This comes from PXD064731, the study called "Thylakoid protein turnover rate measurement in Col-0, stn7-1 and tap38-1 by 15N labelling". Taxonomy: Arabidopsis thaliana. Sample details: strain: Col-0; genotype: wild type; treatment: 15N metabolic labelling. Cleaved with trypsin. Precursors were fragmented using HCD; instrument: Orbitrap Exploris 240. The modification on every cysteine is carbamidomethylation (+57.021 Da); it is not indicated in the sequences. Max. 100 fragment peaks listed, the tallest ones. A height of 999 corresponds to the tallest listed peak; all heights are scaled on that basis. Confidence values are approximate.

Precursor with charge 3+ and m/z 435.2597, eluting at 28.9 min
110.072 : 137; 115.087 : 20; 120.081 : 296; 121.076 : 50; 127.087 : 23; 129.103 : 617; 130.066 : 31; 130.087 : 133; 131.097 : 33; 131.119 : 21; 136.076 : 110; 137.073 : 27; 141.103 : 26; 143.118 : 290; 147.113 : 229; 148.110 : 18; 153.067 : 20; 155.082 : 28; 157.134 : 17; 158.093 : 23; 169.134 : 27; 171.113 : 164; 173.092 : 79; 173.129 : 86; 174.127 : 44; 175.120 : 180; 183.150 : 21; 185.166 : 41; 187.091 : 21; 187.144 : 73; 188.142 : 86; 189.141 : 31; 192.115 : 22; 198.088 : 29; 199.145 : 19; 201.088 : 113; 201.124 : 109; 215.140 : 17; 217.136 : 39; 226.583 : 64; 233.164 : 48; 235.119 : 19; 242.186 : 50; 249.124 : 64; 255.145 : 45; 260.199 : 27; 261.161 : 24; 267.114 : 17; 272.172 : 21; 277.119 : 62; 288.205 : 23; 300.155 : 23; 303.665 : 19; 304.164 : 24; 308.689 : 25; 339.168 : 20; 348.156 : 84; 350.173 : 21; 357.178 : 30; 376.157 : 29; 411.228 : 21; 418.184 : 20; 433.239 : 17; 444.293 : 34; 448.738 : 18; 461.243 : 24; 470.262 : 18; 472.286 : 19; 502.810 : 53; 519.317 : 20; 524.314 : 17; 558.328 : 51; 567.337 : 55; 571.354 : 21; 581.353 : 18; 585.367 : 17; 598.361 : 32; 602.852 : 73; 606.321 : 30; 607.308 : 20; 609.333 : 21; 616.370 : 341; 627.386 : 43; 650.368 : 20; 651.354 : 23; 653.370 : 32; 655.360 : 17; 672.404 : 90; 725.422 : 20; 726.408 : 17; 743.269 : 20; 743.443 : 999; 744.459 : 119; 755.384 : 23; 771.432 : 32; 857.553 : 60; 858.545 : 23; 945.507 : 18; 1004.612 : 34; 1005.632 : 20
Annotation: 147.113 [y1]; 260.199 [y2]; 519.317 [y5]; 616.370 [y6]; 308.689 [y6 2+]; 744.459 [y7]; 857.553 [y8]; 1004.612 [y9]; 502.810 [y9 2+]; 567.337 [y10 2+]; 602.852 [y11 2+]; 171.113 [b2]; 300.155 [b3]; 129.103 [y1-H2O]; 130.087 [y1-NH3]; 242.186 [y2-H2O]; 598.361 [y6-H2O]; 558.328 [y10-H2O 2+]; 143.118 [a2]; 348.156 [internal AEF]; 357.178 [internal PGTT]; 461.243 [internal AEFL]; 470.262 [internal PGTTI]; 120.081 [immonium F]
Top hit: VAEFLKPGTTIK
Est. probability: 99%
Modifications: none | Formula: C61H102N14O17 | Theoretical neutral mass: 1302.7547 Da | Precursor error: +1.9 ppm | Intensity explained: 43% | Measured neutral mass: 1302.757 Da | Residues whose order the peaks leave open: G8-T10